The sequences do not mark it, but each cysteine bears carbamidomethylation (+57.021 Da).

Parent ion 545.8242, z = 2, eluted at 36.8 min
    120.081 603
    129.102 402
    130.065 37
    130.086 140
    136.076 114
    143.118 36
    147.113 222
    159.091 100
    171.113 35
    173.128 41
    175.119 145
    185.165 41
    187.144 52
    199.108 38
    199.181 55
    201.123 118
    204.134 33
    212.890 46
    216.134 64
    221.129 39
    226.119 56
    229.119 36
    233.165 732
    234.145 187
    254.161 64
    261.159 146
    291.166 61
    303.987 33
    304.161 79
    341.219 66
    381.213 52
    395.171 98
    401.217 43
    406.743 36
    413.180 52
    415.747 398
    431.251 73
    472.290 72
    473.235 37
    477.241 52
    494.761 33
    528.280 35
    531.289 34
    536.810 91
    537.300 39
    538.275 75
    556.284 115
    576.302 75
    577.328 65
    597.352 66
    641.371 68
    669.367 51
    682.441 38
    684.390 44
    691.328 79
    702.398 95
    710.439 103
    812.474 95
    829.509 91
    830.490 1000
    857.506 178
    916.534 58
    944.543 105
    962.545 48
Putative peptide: FLPRPVFSK 0.99
Monoisotopic mass: 1089.6335 Da
Precursor error: +0.3 ppm
Share of listed intensity explained: 65%
Source protein: Glutathione S-transferase Mu 1 (GSTM1, P09488)
Location: 203-211
Protein's organism: Homo sapiens
Precursor neutral mass: 1089.634 Da
Annotated peaks: 120.081 -> imm. F; 129.102 -> y1-H2O; 130.086 -> y1-NH3; 147.113 -> y1; 216.134 -> y2-H2O; 233.165 -> a2; 234.145 -> y2; 254.161 -> int(PR); 261.159 -> b2; 381.213 -> y3; 406.743 -> y7-H2O 2+; 415.747 -> y7 2+; 472.290 -> y8 2+; 597.352 -> int(PRPVF); 682.441 -> a6; 710.439 -> b6; 812.474 -> y7-H2O; 829.509 -> a7; 830.490 -> y7; 857.506 -> b7; 944.543 -> b8
Probable co-eluting peptide: NRPTSISWDGLDSGK (3+, m/z 544.94): 204.134 -> y2; 291.166 -> y3; 556.284 -> b5; 576.302 -> y6; 669.367 -> b6; 691.328 -> y7

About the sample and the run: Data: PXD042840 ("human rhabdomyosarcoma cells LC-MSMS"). The sample was prepared from Homo sapiens. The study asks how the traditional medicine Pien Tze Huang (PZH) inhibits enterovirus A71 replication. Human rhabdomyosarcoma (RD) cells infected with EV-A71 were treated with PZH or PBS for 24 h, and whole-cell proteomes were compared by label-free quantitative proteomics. Cells lysed in 8 M urea, reduced, alkylated with iodoacetamide, trypsin digested, C18 desalted; nanoLC on C18 column, Q Exactive HF-X, positive DDA top 40 HCD, m/z 350-1500, label-free. The sample: run type: blank. Digested with trypsin. Fragmentation was done with HCD.